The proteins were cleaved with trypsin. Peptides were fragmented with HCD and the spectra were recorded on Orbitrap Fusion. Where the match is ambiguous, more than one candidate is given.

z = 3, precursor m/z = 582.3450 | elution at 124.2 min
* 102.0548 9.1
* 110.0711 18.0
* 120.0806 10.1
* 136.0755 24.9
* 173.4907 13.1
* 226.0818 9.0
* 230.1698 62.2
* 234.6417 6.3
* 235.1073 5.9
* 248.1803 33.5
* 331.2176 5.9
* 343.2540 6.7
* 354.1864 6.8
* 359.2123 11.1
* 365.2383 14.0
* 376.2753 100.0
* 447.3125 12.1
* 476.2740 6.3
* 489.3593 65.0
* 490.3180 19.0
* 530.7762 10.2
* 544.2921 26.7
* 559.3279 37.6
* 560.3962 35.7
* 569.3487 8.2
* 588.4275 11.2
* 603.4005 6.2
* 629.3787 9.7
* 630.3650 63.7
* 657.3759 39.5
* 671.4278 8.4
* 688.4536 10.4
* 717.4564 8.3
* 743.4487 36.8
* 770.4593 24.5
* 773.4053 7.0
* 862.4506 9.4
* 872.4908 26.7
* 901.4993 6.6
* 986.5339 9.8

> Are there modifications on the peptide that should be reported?
The answer is yes: a TMT 6/10/11-plex tag on the N-terminus and a TMT 6/10/11-plex tag on K12.

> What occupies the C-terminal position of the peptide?
K (lysine).

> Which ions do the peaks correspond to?
y1 +K[+229.1629] 376.28, y2 +I 489.36, y3 +A 560.40, y4 +Q 688.45, b1 +[+229.1629]-T 331.22, b3 +LD 559.33, b4 +A 630.37, b5 +L 743.45, b6 +E 872.49, b7 +N 986.53, y4-NH3 671.43, Imm-E 102.05, intact tag 230.17

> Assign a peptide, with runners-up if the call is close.
[+229.1629]-TLDALENAQAIK[+229.1629] 99%

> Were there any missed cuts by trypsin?
It has none.

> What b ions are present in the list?
b1, b3, b4, b5, b6 and b7.